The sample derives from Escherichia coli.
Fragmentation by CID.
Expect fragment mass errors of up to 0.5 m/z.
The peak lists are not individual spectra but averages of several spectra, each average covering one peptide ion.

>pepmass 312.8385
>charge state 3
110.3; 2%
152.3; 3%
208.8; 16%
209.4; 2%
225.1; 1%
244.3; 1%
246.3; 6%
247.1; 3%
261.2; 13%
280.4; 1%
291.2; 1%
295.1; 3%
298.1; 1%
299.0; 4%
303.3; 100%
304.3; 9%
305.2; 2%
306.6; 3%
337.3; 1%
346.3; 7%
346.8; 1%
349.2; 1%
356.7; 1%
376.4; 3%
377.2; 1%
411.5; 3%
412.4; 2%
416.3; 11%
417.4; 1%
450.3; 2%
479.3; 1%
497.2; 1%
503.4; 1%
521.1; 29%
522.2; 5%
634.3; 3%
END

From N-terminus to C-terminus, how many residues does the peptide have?
Length: 10 residues.

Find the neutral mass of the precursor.
935.494 Da, the result of (m/z minus 1.00728) times 3.

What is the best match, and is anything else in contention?
* SHPAGALGAR (confident, 99%)

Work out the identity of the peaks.
| m/z | ion |
|---|---|
| 246.3 | y(2) |
| 303.3 | y(3) |
| 152.3 | y(3)^2+ |
| 416.3 | y(4) |
| 208.8 | y(4)^2+ |
| 521.1 | b(6) |
| 261.2 | b(6)^2+ |
| 634.3 | b(7) |
| 346.3 | b(8)^2+ |
| 417.4 | y(4) isotope |
| 522.2 | b(6) isotope |

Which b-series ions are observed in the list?
b6, b7 and b8.

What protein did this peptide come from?
Arabinose 5-phosphate isomerase GutQ (gutQ, P17115), residues 185 to 194.